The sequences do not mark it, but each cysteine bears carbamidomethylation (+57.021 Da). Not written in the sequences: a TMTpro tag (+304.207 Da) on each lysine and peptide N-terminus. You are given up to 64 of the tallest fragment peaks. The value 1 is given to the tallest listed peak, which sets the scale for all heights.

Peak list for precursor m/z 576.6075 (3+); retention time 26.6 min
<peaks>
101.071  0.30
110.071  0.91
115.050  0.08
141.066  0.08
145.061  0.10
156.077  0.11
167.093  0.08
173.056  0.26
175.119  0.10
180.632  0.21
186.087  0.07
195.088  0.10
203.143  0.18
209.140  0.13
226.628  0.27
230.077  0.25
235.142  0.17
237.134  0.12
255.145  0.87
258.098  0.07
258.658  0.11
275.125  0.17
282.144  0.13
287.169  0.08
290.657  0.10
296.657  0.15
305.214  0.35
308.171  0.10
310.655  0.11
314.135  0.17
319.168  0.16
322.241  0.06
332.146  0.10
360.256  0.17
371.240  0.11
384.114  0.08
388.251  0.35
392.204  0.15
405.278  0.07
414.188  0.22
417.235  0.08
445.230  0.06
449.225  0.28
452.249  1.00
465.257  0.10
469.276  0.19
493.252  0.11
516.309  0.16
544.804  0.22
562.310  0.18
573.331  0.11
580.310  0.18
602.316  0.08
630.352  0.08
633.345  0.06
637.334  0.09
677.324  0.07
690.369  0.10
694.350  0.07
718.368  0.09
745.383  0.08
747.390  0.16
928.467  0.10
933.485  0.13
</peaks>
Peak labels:
m/z 255.145: y2 +HV
m/z 392.204: y3 +H
m/z 449.225: y4 +G
m/z 562.310: y5 +L
m/z 633.345: y6 +A
m/z 690.369: y7 +G
m/z 747.390: y8 +G
m/z 452.249: b1 +M(ox)
m/z 580.310: b2 +Q
m/z 637.334: b3 +G
m/z 694.350: b4 +G
m/z 237.134: y2-H2O
m/z 516.309: b2-CH4SO
m/z 573.331: b3-CH4SO
m/z 630.352: b4-CH4SO
m/z 677.324: b4-NH3
m/z 745.383: b5-CH4SO
m/z 186.087: int(GGA)
m/z 230.077: int(GGD)
m/z 308.171: int(LGH)
m/z 332.146: int(GHH)
m/z 445.230: int(LGHH)
m/z 101.071: immonium Q
m/z 110.071: immonium H
m/z 305.214: whole tag
Putative peptide: M(ox)QGGDGDGGALGHHV
Probability correct: 99%
Modifications: oxidation on M1; Formula: C64[13C]7H111N21[15N]2O25S; Calculated mass: 1726.8018 Da; Precursor mass error: -0.6 ppm; Explained intensity: 53%; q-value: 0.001; Source protein: Septin-2 (SEPTIN2, Q15019); Species: Homo sapiens; Neutral mass: 1726.801 Da; Cleavage: one end was not made by the enzyme; Stretches of unproven order: D5-D7, H14-V15

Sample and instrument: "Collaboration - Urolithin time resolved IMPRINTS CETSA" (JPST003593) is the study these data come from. Sample from Homo sapiens. The sample: strain: HEK293; material: cells; fraction: 2. Protease: trypsin. Spectra from Q Exactive, fragmentation method HCD.